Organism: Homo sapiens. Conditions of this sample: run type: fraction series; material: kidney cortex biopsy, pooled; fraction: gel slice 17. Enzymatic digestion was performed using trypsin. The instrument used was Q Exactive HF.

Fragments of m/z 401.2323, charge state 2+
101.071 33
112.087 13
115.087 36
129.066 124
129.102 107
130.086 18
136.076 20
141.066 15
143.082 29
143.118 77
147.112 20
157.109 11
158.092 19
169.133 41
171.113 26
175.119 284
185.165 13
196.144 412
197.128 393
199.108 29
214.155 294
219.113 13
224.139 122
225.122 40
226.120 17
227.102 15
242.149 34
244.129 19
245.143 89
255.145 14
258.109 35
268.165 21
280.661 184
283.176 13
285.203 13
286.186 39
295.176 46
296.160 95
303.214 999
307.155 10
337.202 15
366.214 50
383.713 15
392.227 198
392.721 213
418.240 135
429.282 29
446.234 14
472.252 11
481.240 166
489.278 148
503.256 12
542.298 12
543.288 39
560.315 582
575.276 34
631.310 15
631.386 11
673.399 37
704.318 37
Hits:
1) QIAADRK [likely]
Observed mass: 800.450 Da
Interpreted peaks:
ion	m/z
y1 +K	147.112
y2 +R	303.214
y3 +D	418.240
y4 +A	489.278
y4++	245.143
y5 +A	560.315
y5++	280.661
y6 +I	673.399
y6++	337.202
b2 +QI	242.149
y1-H2O	129.102
y1-NH3	130.086
y2-H2O	285.203
y2-NH3	286.186
y4-NH3	472.252
y5-NH3	543.288
b2-H2O	224.139
b2-NH3	225.122
b3-H2O	295.176
b3-NH3	296.160
b4-H2O	366.214
b5-H2O	481.240
a1	101.071
a2	214.155
p-H2O++	392.227
p-NH3++	392.721
int. AA-CO	115.087
int. AA	143.082
int. AAD	258.109
immonium R-NH3	112.087